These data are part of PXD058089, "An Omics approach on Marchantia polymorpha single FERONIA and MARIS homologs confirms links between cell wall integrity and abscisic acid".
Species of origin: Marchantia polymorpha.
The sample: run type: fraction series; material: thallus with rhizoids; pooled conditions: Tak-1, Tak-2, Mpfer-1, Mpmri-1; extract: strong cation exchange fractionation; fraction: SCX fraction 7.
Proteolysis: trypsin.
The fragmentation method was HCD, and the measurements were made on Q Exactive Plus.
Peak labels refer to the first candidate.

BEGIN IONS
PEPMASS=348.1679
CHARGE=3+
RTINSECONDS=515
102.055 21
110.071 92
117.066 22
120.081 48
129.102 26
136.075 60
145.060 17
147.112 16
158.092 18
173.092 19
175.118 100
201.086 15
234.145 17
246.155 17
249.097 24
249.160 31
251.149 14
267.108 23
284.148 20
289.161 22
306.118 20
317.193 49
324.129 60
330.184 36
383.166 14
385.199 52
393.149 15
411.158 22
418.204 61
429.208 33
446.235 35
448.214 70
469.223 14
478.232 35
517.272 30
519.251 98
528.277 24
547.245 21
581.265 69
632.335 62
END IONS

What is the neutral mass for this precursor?
The m/z less the proton mass (1.00728), all multiplied by 3, is 1041.482 Da.

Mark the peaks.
[(175.118, "y1+"), (448.214, "y4+"), (519.251, "y5+"), (632.335, "y6+"), (385.199, "y7++"), (478.232, "y9++"), (145.060, "b2+"), (411.158, "b4+"), (158.092, "y1-NH3+"), (469.223, "y9-H2O++"), (393.149, "b4-H2O+"), (117.066, "a2+"), (383.166, "a4+"), (173.092, "int AT"), (249.097, "int EH-H2O"), (251.149, "int HL"), (267.108, "int EH"), (306.118, "int GEH-H2O"), (324.129, "int GEH"), (102.055, "immonium E"), (110.071, "immonium H")]

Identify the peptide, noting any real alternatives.
SGEHLATGDR - 99%

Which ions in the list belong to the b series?
b2 and b4.

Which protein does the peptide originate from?
Serine/threonine-protein phosphatase 2A 55 kDa regulatory subunit B (AXG93_1054s1300, A0A176WPA0), residues 51 to 60 (shared; other genes: 1).

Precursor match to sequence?
Calculated m/z 348.1686 implies an error of -2.0 ppm.

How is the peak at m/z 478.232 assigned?
The peak at m/z 478.232 belongs to y9++, i.e. the last 9 residues (GEHLATGDR), charge 2+.